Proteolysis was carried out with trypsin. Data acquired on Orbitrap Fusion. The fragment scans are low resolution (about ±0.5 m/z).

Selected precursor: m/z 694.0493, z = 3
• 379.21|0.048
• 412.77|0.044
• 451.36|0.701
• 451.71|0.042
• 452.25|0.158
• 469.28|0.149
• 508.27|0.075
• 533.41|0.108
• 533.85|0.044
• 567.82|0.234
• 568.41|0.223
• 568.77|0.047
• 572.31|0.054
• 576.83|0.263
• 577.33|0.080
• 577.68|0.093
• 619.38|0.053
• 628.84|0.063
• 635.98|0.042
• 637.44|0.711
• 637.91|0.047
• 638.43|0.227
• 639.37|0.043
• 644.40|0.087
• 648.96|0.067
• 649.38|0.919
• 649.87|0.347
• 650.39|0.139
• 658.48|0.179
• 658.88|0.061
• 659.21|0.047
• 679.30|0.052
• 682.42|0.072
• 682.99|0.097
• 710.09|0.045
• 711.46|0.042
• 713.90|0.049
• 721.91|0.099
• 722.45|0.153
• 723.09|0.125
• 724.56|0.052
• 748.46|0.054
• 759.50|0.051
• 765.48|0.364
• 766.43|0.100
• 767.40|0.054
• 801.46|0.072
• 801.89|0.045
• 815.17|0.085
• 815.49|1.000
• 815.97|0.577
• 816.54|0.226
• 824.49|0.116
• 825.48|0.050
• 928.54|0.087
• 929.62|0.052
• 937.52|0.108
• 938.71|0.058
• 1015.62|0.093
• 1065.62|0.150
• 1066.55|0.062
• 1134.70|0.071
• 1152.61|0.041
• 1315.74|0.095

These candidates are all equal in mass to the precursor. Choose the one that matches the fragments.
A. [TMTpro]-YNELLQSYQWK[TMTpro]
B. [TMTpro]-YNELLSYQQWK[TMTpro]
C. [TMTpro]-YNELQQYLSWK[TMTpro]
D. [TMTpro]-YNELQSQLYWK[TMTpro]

Best fit: A

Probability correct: 99%
Ion assignments:
* 451.36 = y1
* 469.28 = b5²⁺
* 508.27 = y5²⁺
* 533.41 = b6²⁺
* 567.82 = b7-H2O²⁺
* 572.31 = y6²⁺
* 576.83 = b7²⁺
* 619.38 = y2-H2O
* 628.84 = y7²⁺
* 637.44 = y2
* 649.38 = b8-H2O²⁺
* 658.48 = b8²⁺
* 711.46 = b3
* 722.45 = b9²⁺
* 748.46 = y3-NH3
* 765.48 = y3
* 766.43 = y3+i
* 815.49 = b10²⁺
* 824.49 = b4
* 825.48 = b4+i
* 928.54 = y4
* 929.62 = y4+i
* 937.52 = b5
* 938.71 = b5+i
* 1015.62 = y5
* 1065.62 = b6
* 1066.55 = b6+i
* 1134.70 = b7-H2O
* 1152.61 = b7
* 1315.74 = b8